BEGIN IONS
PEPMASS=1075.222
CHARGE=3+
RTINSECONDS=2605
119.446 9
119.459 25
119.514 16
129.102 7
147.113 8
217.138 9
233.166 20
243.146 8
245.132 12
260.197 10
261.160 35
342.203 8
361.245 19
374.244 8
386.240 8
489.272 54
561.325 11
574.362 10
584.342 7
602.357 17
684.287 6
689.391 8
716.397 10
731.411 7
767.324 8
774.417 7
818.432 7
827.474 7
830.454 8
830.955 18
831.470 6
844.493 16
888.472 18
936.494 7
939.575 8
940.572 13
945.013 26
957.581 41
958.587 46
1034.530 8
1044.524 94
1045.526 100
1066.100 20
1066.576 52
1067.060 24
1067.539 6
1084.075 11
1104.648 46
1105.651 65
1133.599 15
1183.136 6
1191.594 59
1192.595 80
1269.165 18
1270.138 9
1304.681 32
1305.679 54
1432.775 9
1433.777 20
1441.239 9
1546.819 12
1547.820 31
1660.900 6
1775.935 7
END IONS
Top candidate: MLVDDLGDVVVTNDGVTILREMSVEHPAAK
Conf.: 0.90
Mods: none
Matched intensity: 8%
Bonds covered: 8 of 29
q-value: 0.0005
Order taken from the database: M1-L2, V3-L6, G7-D8, T12-H26, P27-A29
Peak labels: y1-H2O at 129.102 | y1 at 147.113 | a2 at 217.138 | b2 at 245.132 | y4 at 386.240 | y19 2+ at 1034.530 | y20 2+ at 1084.075 | y21 2+ at 1133.599 | y22 2+ at 1183.136 | y24 2+ at 1269.165
Probably mixed in: FLIDINKLFPEEQAETLK (2+), giving y2 at 260.197 | b2 at 261.160 | y3 at 361.245 | b3 at 374.244 | b4 at 489.272 | y5 at 561.325 | b5 at 602.357 | b6 at 716.397 | y7 at 818.432 | b7 at 844.493 | b8 at 957.581 | y9 at 1044.524 | b9 at 1104.648 | y10 at 1191.594 | y11 at 1304.681 | y12 at 1432.775 | y13 at 1546.819

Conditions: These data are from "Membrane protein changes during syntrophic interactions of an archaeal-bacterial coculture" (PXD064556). The study's record names Nitratidesulfovibrio vulgaris str. Hildenborough and Methanococcus maripaludis S2. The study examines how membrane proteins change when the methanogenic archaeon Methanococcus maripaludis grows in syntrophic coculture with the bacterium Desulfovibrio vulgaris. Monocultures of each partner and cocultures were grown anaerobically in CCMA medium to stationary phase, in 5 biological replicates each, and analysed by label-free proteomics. Sample conditions: treatment: monoculture; material: whole cells; medium: CCMA medium, anaerobic, 37 °C; time: stationary phase. Enzyme: trypsin. Setup: Orbitrap Exploris 480, HCD.